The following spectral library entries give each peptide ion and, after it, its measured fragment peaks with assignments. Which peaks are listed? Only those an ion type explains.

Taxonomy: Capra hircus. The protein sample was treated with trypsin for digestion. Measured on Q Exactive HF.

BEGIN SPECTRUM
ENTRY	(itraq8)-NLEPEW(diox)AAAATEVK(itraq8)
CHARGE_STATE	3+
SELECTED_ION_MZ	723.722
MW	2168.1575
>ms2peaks
102.055 -> 42 immonium E / 143.081 -> 50 internal AA / 155.082 -> 30 internal AT-H2O / 173.092 -> 26 internal AT / 199.108 -> 60 internal EP-CO / 203.103 -> 33 internal TE-CO / 226.118 -> 44 internal AAT-H2O / 227.103 -> 109 internal EP / 231.098 -> 50 internal TE / 244.130 -> 62 internal AAT
290.114 -> 35 internal W(diox)A / 305.209 -> 59 intact tag / 361.151 -> 24 internal W(diox)AA / 419.252 -> 239 b1 / 427.161 -> 36 internal PEW(diox)-H2O / 445.172 -> 337 internal PEW(diox) / 451.314 -> 365 y1 / 504.343 -> 86 a2 / 516.208 -> 118 internal PEW(diox)A / 532.336 -> 234 b2
550.383 -> 208 y2 / 587.245 -> 33 internal PEW(diox)AA / 633.388 -> 82 a3 / 644.354 -> 33 b3-NH3 / 661.379 -> 1000 b3 / 679.426 -> 53 y3 / 780.474 -> 86 y4 / 833.503 -> 25 y5-H2O / 851.506 -> 58 y5 / 887.474 -> 109 b5
922.554 -> 21 y6 / 1105.543 -> 128 b6 / 1176.569 -> 47 b7 / 1247.607 -> 30 b8
END SPECTRUM
How sure: high, 90%

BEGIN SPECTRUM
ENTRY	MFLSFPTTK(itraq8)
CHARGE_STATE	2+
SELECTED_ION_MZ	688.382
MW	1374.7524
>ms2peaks
104.053 -> 233 immonium M / 171.113 -> 46 internal PT-CO / 181.097 -> 37 internal PT-H2O / 199.107 -> 71 internal PT / 201.124 -> 74 internal LS / 207.112 -> 51 internal SF-CO / 233.165 -> 61 internal FL-CO / 235.108 -> 64 internal SF / 251.121 -> 1000 a2 / 261.160 -> 56 internal FL
279.116 -> 532 b2 / 305.210 -> 65 intact tag / 330.181 -> 209 internal FLS-H2O / 348.192 -> 61 internal FLS / 375.733 -> 59 y4++ / 392.200 -> 71 b3 / 451.313 -> 254 y1 / 461.222 -> 71 b4-H2O / 552.361 -> 167 y2 / 653.410 -> 124 y3
750.463 -> 405 y4 / 897.527 -> 35 y5 / 984.567 -> 41 y6
END SPECTRUM
How sure: very high, 99%